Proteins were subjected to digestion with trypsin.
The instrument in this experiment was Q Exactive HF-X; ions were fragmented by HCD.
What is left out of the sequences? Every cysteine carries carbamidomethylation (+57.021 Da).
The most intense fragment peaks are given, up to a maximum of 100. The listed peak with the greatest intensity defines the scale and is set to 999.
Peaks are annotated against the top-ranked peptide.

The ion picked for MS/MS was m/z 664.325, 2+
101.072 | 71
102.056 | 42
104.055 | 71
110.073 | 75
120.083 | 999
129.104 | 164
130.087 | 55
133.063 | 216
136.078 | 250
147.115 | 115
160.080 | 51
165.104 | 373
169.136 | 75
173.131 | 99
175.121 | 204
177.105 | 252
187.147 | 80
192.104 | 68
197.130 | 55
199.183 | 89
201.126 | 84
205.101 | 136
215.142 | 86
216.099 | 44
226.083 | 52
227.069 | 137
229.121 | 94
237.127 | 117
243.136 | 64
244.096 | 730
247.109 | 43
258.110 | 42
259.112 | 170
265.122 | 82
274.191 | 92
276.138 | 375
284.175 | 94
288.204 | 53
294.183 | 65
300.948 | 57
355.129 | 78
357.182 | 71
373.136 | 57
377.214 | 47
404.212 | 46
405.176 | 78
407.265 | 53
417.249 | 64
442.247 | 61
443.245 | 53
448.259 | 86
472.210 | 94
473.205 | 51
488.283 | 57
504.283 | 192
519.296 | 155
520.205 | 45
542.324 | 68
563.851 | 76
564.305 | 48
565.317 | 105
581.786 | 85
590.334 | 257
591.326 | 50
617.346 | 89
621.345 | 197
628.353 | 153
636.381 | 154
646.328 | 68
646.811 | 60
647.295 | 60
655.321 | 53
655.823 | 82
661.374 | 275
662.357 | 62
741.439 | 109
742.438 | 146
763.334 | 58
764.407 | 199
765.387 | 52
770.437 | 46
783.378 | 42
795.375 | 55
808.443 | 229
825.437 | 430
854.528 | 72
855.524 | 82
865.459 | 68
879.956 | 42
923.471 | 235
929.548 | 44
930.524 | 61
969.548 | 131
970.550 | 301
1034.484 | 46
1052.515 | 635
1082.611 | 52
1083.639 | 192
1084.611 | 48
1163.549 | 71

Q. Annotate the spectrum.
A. y1+ +R (175.121); y4+ +ATT (448.259); y5+ +A (519.296); y6+ +A (590.334); y7+ +A (661.374); y8+ +F (808.443); y9+ +D (923.471); y10+ +E (1052.515); b2+ +FQ (276.138); b4+ +ED (520.205); y11-NH3+ (1163.549); y11-H2O++ (581.786); b2-NH3+ (259.112); parent-H2O++ (655.321); Imm-Q (101.072); Imm-E (102.056); Imm-F (120.083); parent-H2O++ iso1 (655.823)

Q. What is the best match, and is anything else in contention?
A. FQEDFAAAATTR
Estimated confidence: high
Alternatives: none found
Probable second peptide in the scan: DQIDLLSVSAHK (2+, m/z 663.37): y1+ (147.115); b2+ (244.096); y2+ (284.175); b3+ (357.182); y4+ (442.247); b4+ (472.210); y6+ (628.353); y7+ (741.439); y9+ (969.548)